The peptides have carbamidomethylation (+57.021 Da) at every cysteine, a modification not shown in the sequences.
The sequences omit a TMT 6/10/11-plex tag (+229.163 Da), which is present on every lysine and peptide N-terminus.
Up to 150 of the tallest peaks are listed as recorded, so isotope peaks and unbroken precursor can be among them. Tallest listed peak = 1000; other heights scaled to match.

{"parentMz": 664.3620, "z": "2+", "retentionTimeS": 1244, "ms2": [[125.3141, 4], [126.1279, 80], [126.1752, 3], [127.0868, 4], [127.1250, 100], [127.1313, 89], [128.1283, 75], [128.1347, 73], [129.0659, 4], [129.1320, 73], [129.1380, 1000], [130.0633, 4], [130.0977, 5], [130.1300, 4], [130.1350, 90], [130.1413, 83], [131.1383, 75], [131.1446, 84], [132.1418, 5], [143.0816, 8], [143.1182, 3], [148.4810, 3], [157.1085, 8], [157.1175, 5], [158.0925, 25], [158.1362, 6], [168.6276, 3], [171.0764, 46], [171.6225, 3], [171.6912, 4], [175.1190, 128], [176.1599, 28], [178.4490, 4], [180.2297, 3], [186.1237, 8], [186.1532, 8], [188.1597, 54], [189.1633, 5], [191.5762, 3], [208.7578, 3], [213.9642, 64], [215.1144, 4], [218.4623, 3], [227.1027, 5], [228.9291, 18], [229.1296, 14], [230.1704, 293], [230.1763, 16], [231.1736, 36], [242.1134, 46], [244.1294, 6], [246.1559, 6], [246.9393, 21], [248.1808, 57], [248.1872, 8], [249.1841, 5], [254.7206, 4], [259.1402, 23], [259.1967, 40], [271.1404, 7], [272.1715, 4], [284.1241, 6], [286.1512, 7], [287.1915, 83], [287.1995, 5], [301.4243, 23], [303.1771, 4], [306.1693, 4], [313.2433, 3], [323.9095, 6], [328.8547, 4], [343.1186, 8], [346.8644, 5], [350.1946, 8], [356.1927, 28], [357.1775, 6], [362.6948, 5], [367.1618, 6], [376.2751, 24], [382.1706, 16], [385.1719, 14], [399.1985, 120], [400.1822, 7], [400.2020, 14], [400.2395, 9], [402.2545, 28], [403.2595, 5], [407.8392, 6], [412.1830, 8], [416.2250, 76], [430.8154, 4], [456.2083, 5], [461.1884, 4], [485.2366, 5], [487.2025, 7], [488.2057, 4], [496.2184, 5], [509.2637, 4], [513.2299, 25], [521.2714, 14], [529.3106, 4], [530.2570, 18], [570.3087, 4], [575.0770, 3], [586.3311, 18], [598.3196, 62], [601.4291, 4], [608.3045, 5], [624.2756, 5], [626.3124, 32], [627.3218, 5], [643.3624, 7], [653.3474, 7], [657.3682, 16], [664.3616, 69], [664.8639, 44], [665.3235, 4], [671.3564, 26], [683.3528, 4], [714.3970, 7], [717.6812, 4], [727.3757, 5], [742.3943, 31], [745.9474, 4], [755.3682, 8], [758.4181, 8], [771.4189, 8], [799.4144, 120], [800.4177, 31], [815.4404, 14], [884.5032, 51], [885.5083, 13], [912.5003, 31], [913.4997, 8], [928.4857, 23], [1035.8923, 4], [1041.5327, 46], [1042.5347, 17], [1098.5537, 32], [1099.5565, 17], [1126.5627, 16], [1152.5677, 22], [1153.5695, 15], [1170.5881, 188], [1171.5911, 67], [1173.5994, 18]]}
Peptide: GP(+15.99)P(+15.99)GTAGIP(+15.99)GAR (0.90)
Modified residues: oxidation on P2, oxidation on P3 and oxidation on P9 | Chemical formula: C53[13C]4H95N16[15N]O19 | Theoretical neutral mass: 1326.7095 Da | Intensity explained: 73% | Bond coverage: 11 of 11 | Protein match: Collagen alpha-1(III) chain (Col3a1, P08121) | Protein positions: 683-694 | Neutral mass: 1326.709 Da
Ions assigned: 129.1380 is reporter ion; 230.1704 is whole tag; 175.1190 is y1; 799.4144 is b7; 399.1985 is y4-NH3; 127.1250 is reporter ion; 130.1350 is reporter ion; 127.1313 is reporter ion; 131.1446 is reporter ion; 130.1413 is reporter ion; 287.1915 is b1; 126.1279 is reporter ion; 416.2250 is y4; 131.1383 is reporter ion; 128.1283 is reporter ion; 128.1347 is reporter ion; 129.1320 is reporter ion; 664.3616 is precursor^2; 884.5032 is a8; 242.1134 is int(P(+15.99)GA); 1041.5327 is y11; 664.8639 is precursor^2 13C; 259.1967 is a1; 231.1736 is whole tag 13C; 912.5003 is b8; 800.4177 is b7 13C; 742.3943 is b6; 671.3564 is b5; 158.0925 is y1-NH3; 513.2299 is int(P(+15.99)P(+15.99)GTAG); 928.4857 is y10; 586.3311 is y6; 1042.5347 is y11 13C; 657.3682 is y7; 815.4404 is y9; 385.1719 is int(P(+15.99)P(+15.99)GT); 521.2714 is y11^2; 229.1296 is y2-NH3; 400.2020 is y4-NH3 13C; 885.5083 is a8 13C; 400.2395 is b2; 913.4997 is b8 13C; 157.1085 is y1-H2O; 758.4181 is y8; 771.4189 is a7; 653.3474 is b5-H2O; 286.1512 is y3-NH3; 714.3970 is a6; 643.3624 is a5; 400.1822 is int(P(+15.99)GTAG); 284.1241 is int(P(+15.99)P(+15.99)G); 246.1559 is y2; 456.2083 is int(P(+15.99)P(+15.99)GTA); 132.1418 is reporter ion 13C; 570.3087 is b4; 303.1771 is y3; 130.1300 is reporter ion; 529.3106 is y5

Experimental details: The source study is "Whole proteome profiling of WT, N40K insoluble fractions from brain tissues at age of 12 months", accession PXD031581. Organism of origin: Mus musculus. Experimental condition: run type: fraction series; material: hippocampus; time: 12 months of age; extract: RIPA-insoluble fraction (8 M urea, 2% SDS); tmt mix: wild type and N40K transgenic; fraction: 30. The sample was digested using trypsin. Instrument and fragmentation method: Q Exactive HF, HCD.